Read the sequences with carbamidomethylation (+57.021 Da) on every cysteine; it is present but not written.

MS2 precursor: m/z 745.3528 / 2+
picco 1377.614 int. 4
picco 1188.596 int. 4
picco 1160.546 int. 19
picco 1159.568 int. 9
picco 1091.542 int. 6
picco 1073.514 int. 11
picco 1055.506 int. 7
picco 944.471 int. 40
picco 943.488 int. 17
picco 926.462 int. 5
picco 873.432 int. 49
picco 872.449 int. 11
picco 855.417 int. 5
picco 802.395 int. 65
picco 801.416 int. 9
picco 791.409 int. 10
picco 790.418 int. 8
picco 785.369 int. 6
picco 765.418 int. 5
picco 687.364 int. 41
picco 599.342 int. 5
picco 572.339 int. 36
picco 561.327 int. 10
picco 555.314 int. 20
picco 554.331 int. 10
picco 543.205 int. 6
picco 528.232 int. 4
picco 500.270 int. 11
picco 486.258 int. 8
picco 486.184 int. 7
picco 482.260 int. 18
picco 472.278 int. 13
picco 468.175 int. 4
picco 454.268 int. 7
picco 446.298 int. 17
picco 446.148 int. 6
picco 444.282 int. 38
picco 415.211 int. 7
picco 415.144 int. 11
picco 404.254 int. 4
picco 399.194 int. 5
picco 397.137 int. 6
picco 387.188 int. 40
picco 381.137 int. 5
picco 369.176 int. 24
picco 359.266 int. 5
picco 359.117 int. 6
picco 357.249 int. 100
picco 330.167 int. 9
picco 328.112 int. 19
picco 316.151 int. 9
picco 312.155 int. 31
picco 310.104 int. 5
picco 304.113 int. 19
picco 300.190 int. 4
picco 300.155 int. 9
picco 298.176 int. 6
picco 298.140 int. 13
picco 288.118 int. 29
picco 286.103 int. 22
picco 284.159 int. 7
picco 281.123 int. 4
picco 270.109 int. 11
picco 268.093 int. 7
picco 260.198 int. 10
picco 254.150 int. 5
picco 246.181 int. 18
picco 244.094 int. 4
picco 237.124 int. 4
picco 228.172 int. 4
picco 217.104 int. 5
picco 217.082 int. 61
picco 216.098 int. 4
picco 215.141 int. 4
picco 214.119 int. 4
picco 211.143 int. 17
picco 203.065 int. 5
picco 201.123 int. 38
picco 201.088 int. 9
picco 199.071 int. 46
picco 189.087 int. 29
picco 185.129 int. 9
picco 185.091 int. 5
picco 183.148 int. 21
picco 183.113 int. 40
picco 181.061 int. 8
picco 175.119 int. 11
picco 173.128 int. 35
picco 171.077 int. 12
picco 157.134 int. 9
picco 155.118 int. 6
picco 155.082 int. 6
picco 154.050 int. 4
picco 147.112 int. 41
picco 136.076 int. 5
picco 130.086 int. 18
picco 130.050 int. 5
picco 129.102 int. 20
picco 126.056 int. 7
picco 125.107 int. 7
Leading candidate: LSESEAAN(+0.98)DQSPIK 99%
PTMs: deamidation on N8
Formula: C61H100N16O27
Precursor mass error: -2.2 ppm
Intensity explained: 66%
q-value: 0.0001
From protein: Z-ring associated protein G (PMI3667, B4EXL7)
Neutral mass: 1488.691 Da
Residues the ladder does not order: L1-S2
Assigned peaks: 357.249 y3, 802.395 y7, 217.082 internal SE, 873.432 y8, 199.071 internal SE-H2O, 147.112 y1, 687.364 y6, 183.113 b2-H2O, 944.471 y9, 444.282 y4, 201.123 b2, 572.339 y5, 173.128 a2, 312.155 b3-H2O, 189.087 internal SE-CO, 288.118 internal SEA, 286.103 internal SES-H2O, 183.148 internal PI-CO, 555.314 y5-NH3, 129.102 y1-H2O, 1160.546 y11, 304.113 internal SES, 130.086 y1-NH3, 211.143 internal PI, 270.109 internal SEA-H2O, 1073.514 y10, 554.331 y5-H2O, 260.198 y2, 201.088 internal EA, 330.167 b3, 1055.506 y10-H2O, 298.176 internal SPI, 785.369 y7-NH3, 359.117 internal N(+0.98)DQ, 185.091 internal SP, 399.194 b4-H2O, 855.417 y8-H2O, 926.462 y9-H2O, 244.094 internal DQ, 528.232 b5-H2O, 216.098 internal QS

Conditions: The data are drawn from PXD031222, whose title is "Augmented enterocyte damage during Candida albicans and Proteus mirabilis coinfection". Species in the dataset: Candida albicans and Proteus mirabilis HI4320. Sample details: strain: HI4320; medium: KBM cell culture medium; treatment: none (unconditioned medium); time: 5 h. Proteins were proteolysed with trypsin. The instrument used was Q Exactive HF.